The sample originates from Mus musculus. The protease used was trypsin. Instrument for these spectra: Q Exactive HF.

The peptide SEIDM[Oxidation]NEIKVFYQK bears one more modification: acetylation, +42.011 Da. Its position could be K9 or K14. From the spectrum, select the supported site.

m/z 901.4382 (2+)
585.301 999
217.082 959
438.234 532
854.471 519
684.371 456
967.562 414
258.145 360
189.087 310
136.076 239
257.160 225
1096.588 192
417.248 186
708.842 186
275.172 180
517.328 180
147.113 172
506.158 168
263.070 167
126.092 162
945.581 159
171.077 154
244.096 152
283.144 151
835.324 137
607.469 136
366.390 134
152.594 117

Compatible with y3 at 438.234, y4 at 585.301 and y5 at 684.371: K9. Not compatible: K14. The modification is located at K9, i.e. SEIDM[Oxidation]NEIK[Acetyl]VFYQK.

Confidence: 99%
Marked peaks: y1 +K = 147.113, y2 +Q = 275.172, y3 +Y = 438.234, y4 +F = 585.301, y5 +V = 684.371, y6 +K[Acetyl] = 854.471, y7 +I = 967.562, b2 +SE = 217.082, y2-H2O = 257.160, y2-NH3 = 258.145, a2 = 189.087, int. DM[Oxidation] = 263.070, int. K[Acetyl]VF = 417.248, int. DM[Oxidation]NE = 506.158, imm K(ac)-NH3 = 126.092, imm Y = 136.076